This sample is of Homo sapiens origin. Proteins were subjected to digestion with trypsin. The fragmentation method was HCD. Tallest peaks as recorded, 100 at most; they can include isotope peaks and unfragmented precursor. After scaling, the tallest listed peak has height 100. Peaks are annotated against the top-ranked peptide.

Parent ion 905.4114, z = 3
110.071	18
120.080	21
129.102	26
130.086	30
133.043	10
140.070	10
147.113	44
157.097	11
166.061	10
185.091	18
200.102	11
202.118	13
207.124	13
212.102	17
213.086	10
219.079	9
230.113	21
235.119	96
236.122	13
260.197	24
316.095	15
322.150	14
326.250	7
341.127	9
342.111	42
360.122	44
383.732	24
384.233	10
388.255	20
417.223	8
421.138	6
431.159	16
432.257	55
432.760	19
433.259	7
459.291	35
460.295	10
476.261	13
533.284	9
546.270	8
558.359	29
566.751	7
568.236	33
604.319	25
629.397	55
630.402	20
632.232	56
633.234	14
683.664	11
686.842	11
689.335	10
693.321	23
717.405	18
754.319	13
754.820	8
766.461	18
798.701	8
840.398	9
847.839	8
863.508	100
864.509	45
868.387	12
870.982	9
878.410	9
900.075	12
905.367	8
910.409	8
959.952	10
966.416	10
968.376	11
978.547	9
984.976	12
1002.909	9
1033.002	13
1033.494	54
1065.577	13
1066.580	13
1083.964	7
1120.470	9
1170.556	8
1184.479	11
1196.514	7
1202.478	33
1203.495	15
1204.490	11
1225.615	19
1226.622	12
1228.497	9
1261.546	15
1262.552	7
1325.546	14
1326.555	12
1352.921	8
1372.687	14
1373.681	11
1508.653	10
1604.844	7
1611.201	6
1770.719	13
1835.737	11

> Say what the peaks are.
147.113,y1 +K
260.197,y2 +L
388.255,y4 +GA
459.291,y5 +A
558.359,y6 +V
629.397,y7 +A
766.461,y8 +H
383.732,y8^2
863.508,y9 +P
432.257,y9^2
978.547,y10 +D
1065.577,y11 +S
533.284,y11^2
686.842,y13^2 +FC[+57.0215]
1033.002,y19^2
230.113,b2 +QT
129.102,y1-H2O
130.086,y1-NH3
212.102,b2-H2O
213.086,b2-NH3
360.122,b3-NH3
431.159,b4-NH3
632.232,b6-H2O
202.118,a2
200.102,internal AGA
207.124,internal PH-CO
219.079,internal M[+15.9949]A
235.119,internal PH
322.150,internal PHS
421.138,internal M[+15.9949]ASD
476.261,internal PHAVA
693.321,internal PHSLEE
110.071,H immonium
120.080,F immonium
133.043,C(cam) immonium
236.122,internal PH isotope
384.233,y8^2 isotope
432.760,y9^2 isotope
433.259,y9^2 2nd isotope
460.295,y5 isotope
630.402,y7 isotope
633.234,b6-H2O isotope
864.509,y9 isotope
1066.580,y11 isotope

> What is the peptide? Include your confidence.
QTM[+15.9949]ASDPHSLEEFC[+57.0215]SDPHAVAGALK, 99%

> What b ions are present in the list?
b2.

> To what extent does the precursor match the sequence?
From the calculated m/z, 905.4110, an error of +0.4 ppm follows.